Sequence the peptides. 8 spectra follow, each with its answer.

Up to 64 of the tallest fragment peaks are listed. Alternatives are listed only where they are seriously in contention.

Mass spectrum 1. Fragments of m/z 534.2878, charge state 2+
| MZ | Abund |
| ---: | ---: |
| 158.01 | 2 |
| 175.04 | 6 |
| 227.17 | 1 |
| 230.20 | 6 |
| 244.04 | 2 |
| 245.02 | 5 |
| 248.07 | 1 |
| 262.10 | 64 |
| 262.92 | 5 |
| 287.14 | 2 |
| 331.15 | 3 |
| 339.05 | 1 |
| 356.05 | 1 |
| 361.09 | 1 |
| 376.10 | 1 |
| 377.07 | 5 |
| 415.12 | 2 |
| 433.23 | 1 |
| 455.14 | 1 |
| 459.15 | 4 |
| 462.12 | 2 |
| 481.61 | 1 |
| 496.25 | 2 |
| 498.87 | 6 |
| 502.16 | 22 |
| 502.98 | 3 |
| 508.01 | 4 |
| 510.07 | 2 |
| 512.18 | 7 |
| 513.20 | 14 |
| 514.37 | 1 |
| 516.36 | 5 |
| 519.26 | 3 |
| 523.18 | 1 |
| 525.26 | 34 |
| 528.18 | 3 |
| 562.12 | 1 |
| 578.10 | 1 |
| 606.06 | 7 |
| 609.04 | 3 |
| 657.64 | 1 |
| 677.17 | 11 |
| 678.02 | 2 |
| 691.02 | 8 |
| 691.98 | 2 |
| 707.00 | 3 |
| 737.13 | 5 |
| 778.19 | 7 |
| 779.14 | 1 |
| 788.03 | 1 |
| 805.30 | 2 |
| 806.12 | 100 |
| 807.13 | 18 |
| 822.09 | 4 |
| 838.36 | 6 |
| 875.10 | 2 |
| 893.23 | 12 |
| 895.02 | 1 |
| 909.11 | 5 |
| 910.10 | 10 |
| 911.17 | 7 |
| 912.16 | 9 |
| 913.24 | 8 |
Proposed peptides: {"[+229.1629]-TQFAESR": "98%"}
Fragment annotation: 158.01 -> y1-NH3; 175.04 -> y1; 244.04 -> y2-H2O; 245.02 -> y2-NH3; 262.10 -> y2; 331.15 -> b1; 459.15 -> b2; 462.12 -> y4; 525.26 -> precursor-H2O²⁺; 606.06 -> b3; 609.04 -> y5; 677.17 -> b4; 678.02 -> b4+i; 737.13 -> y6; 778.19 -> a5; 806.12 -> b5; 807.13 -> b5+i; 893.23 -> b6

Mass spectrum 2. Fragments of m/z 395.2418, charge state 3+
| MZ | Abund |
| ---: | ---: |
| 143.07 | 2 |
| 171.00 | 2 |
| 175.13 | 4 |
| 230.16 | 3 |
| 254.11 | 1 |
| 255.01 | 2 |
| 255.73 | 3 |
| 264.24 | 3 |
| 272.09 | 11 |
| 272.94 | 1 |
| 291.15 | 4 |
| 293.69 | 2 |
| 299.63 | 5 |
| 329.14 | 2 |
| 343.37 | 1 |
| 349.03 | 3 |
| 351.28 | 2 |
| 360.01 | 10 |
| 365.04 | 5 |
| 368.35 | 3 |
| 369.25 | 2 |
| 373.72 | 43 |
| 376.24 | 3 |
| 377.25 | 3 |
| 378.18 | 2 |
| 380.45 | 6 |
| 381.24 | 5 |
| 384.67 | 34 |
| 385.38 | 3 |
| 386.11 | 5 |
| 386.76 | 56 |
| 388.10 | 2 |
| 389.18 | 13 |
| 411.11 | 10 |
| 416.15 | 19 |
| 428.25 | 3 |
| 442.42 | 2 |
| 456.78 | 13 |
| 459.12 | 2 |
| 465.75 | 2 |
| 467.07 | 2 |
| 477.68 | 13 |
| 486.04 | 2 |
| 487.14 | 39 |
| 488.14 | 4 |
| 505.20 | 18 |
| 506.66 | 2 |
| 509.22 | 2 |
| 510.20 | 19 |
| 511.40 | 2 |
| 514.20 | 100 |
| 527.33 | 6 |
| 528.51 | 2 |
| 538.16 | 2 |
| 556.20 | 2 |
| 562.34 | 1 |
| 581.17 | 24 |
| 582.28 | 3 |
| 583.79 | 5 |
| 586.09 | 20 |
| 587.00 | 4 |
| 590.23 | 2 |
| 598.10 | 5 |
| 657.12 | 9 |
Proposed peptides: {"[+229.1629]-GEAVAVRPR": "99%"}
Fragment annotation: 175.13 -> y1; 264.24 -> y4²⁺; 272.09 -> y2; 384.67 -> y7²⁺; 388.10 -> a2; 389.18 -> precursor-H2O³⁺; 411.11 -> y3-NH3; 416.15 -> b2; 428.25 -> y3; 456.78 -> b7²⁺; 459.12 -> a3; 487.14 -> b3; 488.14 -> b3+i; 505.20 -> b8²⁺; 510.20 -> y4-NH3; 527.33 -> y4; 528.51 -> y4+i; 581.17 -> y5-NH3; 582.28 -> y5-NH3+i; 586.09 -> b4; 587.00 -> b4+i; 657.12 -> b5

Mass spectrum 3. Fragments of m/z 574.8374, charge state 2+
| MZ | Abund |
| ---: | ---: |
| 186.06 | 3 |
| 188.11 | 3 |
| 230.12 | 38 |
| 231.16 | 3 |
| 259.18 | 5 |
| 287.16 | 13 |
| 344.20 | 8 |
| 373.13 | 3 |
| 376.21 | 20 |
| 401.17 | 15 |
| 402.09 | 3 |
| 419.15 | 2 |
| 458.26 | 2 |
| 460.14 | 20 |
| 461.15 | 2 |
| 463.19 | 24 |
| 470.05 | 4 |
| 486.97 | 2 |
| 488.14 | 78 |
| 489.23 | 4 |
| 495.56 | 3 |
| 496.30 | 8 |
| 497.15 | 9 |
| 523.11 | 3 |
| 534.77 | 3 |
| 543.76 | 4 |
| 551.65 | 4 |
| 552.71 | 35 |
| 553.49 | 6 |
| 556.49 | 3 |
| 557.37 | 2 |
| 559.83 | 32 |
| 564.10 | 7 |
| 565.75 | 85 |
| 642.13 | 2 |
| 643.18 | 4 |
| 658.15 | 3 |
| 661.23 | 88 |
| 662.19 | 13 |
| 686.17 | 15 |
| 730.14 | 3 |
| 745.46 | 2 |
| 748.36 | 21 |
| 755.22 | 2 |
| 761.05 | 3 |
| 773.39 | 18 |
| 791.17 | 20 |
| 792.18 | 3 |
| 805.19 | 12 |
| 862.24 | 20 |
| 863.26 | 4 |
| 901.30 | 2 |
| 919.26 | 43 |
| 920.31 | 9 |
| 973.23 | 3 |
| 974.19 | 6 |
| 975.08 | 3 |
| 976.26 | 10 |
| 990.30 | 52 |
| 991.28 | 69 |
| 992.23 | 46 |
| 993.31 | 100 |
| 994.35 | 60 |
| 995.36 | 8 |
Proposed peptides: {"[+229.1629]-GGGSPTSK[+229.1629]": "99%"}
Fragment annotation: 259.18 -> a1; 287.16 -> b1; 344.20 -> b2; 373.13 -> a3; 376.21 -> y1; 401.17 -> b3; 402.09 -> b3+i; 460.14 -> a4; 463.19 -> y2; 470.05 -> b4-H2O; 488.14 -> b4; 489.23 -> b4+i; 564.10 -> y3; 565.75 -> precursor-H2O²⁺; 661.23 -> y4; 662.19 -> y4+i; 686.17 -> b6; 748.36 -> y5; 755.22 -> b7-H2O; 773.39 -> b7; 805.19 -> y6; 862.24 -> y7; 863.26 -> y7+i

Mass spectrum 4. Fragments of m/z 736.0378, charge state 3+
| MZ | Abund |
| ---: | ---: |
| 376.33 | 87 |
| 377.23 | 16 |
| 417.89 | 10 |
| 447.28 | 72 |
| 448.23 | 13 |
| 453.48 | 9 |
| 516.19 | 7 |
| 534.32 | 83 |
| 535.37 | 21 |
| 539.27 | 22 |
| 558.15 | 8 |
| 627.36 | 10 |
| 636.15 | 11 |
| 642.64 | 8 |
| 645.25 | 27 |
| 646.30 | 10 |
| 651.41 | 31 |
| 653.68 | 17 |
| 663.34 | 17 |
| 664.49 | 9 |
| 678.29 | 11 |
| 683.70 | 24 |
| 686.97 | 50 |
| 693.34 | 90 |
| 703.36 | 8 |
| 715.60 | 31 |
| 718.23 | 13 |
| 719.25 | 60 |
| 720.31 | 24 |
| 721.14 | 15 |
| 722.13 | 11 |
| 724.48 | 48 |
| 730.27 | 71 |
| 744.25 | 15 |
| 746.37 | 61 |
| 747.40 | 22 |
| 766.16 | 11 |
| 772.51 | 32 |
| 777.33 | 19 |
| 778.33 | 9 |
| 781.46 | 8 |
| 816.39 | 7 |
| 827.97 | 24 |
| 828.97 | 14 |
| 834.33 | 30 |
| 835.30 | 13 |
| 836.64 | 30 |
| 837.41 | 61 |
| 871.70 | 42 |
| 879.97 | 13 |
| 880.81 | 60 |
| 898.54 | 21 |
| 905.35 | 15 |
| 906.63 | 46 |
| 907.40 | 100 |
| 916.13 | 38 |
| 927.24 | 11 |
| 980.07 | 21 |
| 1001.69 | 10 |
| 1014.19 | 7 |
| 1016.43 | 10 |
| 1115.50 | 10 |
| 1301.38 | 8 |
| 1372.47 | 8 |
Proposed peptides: {"[+229.1629]-AGGTETPSANGEAGGGESAK[+229.1629]": "99%"}
Fragment annotation: 376.33 -> y1; 377.23 -> y1+i; 417.89 -> y7²⁺; 447.28 -> y2; 448.23 -> y2+i; 453.48 -> y8²⁺; 516.19 -> b4; 534.32 -> y3; 535.37 -> y3+i; 558.15 -> b10²⁺; 627.36 -> b5-H2O; 645.25 -> b5; 646.30 -> b5+i; 651.41 -> b12²⁺; 663.34 -> y4; 664.49 -> y4+i; 686.97 -> b13²⁺; 703.36 -> y5-NH3; 715.60 -> b14²⁺; 730.27 -> precursor-H2O³⁺; 744.25 -> b15²⁺; 746.37 -> b6; 747.40 -> b6+i; 772.51 -> b16²⁺; 777.33 -> y6; 778.33 -> y6+i; 781.46 -> y15²⁺; 816.39 -> y7-H2O; 827.97 -> b17-H2O²⁺; 834.33 -> y7; 835.30 -> y7+i; 871.70 -> b18-H2O²⁺; 880.81 -> b18²⁺; 905.35 -> y8; 916.13 -> b19²⁺; 1016.43 -> y9-H2O; 1115.50 -> b10; 1301.38 -> b12; 1372.47 -> b13

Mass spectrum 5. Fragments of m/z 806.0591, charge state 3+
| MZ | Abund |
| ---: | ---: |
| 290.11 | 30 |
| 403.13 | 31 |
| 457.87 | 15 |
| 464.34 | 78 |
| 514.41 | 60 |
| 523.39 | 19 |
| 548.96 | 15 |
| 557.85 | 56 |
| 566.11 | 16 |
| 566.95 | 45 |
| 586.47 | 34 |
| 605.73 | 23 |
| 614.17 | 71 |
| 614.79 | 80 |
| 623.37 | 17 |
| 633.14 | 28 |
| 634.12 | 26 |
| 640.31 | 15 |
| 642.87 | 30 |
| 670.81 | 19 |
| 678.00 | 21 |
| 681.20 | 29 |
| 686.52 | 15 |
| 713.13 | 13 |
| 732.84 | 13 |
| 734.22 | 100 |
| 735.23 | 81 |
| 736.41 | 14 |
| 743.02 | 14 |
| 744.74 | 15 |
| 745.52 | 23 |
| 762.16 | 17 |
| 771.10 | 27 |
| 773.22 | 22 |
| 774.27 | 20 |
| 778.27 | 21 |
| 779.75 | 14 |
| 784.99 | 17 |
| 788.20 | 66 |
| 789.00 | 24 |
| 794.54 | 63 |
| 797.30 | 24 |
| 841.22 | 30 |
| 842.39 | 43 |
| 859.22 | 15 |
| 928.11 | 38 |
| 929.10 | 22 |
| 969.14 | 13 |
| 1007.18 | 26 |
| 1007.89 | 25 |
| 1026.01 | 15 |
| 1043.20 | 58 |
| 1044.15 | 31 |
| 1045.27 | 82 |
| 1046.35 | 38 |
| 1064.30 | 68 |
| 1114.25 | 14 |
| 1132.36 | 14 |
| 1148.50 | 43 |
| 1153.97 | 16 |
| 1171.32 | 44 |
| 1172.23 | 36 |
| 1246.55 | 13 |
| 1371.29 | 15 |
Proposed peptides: {"[+229.1629]-NAFATPTISLQDSC[+57.0215]DYLDR": "99%"}
Fragment annotation: 290.11 -> y2; 403.13 -> y3; 557.85 -> b9-H2O²⁺; 566.11 -> y4; 566.95 -> b9²⁺; 586.47 -> y9²⁺; 614.17 -> b10-H2O²⁺; 623.37 -> b10²⁺; 633.14 -> b4; 642.87 -> y10²⁺; 681.20 -> y5; 686.52 -> y11²⁺; 734.22 -> b5; 743.02 -> y12²⁺; 744.74 -> b12²⁺; 788.20 -> b13²⁺; 841.22 -> y6; 842.39 -> y14²⁺; 928.11 -> y7 or y16²⁺; 1007.18 -> b16²⁺; 1043.20 -> y8; 1044.15 -> y8+i; 1045.27 -> b8; 1046.35 -> b8+i; 1064.30 -> b17²⁺; 1132.36 -> b9; 1171.32 -> y9; 1172.23 -> y9+i; 1371.29 -> y11

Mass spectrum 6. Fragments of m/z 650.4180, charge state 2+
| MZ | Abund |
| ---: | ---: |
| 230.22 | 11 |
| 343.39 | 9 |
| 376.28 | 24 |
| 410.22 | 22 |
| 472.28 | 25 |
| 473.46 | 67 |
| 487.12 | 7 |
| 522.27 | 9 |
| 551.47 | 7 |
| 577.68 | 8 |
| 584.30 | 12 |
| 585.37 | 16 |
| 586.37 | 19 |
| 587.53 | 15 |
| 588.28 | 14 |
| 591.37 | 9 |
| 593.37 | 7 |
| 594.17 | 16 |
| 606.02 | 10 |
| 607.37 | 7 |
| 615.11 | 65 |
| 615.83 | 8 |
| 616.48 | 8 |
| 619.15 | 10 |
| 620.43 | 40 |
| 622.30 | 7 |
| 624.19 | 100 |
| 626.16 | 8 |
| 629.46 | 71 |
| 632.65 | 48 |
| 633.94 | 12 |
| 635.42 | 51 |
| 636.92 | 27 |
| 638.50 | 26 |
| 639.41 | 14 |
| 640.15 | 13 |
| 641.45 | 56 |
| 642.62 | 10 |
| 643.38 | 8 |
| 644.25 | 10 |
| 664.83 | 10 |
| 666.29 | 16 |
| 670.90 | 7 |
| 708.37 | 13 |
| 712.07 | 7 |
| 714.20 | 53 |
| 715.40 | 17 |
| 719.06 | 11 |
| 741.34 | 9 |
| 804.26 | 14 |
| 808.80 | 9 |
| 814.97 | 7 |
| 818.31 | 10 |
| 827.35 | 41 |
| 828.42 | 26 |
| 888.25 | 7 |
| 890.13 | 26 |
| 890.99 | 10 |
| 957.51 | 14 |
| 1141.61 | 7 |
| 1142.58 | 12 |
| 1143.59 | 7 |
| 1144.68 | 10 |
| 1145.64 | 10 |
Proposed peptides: {"[+229.1629]-LELELPK[+229.1629]": "99%"}
Fragment annotation: 376.28 -> y1; 472.28 -> b2; 473.46 -> y2; 585.37 -> b3; 586.37 -> y3; 641.45 -> precursor-H2O²⁺; 715.40 -> y4; 827.35 -> b5; 957.51 -> y6

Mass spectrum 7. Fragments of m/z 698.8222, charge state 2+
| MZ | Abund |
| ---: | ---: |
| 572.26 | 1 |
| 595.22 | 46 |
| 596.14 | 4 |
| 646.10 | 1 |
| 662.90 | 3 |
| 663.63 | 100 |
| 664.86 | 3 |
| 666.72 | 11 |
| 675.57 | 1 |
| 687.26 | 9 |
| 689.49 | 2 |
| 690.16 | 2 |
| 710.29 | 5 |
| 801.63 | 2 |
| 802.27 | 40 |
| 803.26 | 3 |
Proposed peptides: {"[+229.1629]-AAAEDDPYC[+57.0215]R": "90%"}
Fragment annotation: 595.22 -> y4; 596.14 -> y4+i; 687.26 -> b5; 710.29 -> y5; 802.27 -> b6; 803.26 -> b6+i

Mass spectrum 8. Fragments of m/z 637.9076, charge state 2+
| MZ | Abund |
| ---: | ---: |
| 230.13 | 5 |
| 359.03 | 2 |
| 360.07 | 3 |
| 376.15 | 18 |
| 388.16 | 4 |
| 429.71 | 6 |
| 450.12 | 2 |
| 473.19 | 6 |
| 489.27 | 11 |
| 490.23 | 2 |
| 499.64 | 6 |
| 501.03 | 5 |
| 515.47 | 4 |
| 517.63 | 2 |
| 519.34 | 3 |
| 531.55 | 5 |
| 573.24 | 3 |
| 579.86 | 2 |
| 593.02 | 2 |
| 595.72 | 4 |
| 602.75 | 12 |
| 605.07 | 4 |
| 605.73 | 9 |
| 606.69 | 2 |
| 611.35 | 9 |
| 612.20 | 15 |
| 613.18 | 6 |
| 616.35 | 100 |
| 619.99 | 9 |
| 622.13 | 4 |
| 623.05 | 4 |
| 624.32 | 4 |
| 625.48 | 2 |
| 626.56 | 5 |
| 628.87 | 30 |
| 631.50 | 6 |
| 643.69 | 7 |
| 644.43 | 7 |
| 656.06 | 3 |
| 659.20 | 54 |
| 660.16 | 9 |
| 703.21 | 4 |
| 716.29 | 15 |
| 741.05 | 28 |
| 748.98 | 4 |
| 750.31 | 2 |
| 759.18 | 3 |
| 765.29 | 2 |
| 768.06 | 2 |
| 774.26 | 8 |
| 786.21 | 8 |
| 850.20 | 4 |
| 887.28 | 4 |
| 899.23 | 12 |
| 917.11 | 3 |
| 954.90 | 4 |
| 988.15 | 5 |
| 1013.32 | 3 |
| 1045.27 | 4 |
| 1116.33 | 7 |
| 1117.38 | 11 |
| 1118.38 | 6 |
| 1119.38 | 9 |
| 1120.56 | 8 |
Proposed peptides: {"[+229.1629]-GTLDGILK[+229.1629]": "99%"}
Fragment annotation: 359.03 -> y1-NH3; 360.07 -> a2; 376.15 -> y1; 388.16 -> b2; 473.19 -> a3; 489.27 -> y2; 490.23 -> y2+i; 501.03 -> b3; 616.35 -> b4; 628.87 -> precursor-H2O²⁺; 659.20 -> y4; 660.16 -> y4+i; 774.26 -> y5; 786.21 -> b6; 887.28 -> y6; 899.23 -> b7

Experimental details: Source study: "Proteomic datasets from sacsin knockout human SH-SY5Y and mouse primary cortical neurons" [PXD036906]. The sample comes from Mus musculus. The digest was prepared with trypsin. Which fragmentation method? CID. Fragments were measured at unit resolution, so match them within 0.5 m/z.